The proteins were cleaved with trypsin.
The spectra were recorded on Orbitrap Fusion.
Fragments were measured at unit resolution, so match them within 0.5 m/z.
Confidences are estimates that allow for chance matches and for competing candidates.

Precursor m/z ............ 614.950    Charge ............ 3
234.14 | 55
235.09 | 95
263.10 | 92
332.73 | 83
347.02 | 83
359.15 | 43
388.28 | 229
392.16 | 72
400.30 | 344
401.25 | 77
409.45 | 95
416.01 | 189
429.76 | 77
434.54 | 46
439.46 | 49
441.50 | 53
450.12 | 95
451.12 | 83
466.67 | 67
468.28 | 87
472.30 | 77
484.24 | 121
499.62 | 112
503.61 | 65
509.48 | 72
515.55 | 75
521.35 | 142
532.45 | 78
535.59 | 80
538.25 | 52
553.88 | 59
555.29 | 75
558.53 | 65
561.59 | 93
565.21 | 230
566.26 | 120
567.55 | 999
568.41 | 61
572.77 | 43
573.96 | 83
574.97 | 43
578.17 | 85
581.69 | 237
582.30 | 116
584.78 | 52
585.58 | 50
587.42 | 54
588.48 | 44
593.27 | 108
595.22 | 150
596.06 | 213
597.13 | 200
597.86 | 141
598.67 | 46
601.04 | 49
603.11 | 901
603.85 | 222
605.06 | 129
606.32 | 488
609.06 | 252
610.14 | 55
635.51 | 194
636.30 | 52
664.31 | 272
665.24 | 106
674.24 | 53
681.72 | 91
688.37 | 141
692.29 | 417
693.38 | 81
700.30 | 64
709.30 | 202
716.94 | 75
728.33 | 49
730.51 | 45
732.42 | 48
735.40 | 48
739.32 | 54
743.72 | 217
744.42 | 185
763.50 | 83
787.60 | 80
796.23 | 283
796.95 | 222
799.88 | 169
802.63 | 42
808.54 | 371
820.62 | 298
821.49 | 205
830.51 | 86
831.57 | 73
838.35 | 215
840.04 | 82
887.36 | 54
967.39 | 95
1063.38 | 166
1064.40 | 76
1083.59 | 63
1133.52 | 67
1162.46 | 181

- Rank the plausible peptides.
  QVESEHPSEGVVDSESK [99%]

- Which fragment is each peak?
  234.14 = y2, 332.73 = y6^2, 450.12 = y4, 555.29 = b5-H2O, 565.21 = y5, 567.55 = y11^2, 609.06 = precursor-H2O^3, 664.31 = y6, 665.24 = y6 iso1, 692.29 = b6-H2O, 693.38 = b6-H2O iso1, 700.30 = y13^2, 743.72 = y14^2, 763.50 = y7, 808.54 = y15^2, 840.04 = b16-H2O^2, 1133.52 = y11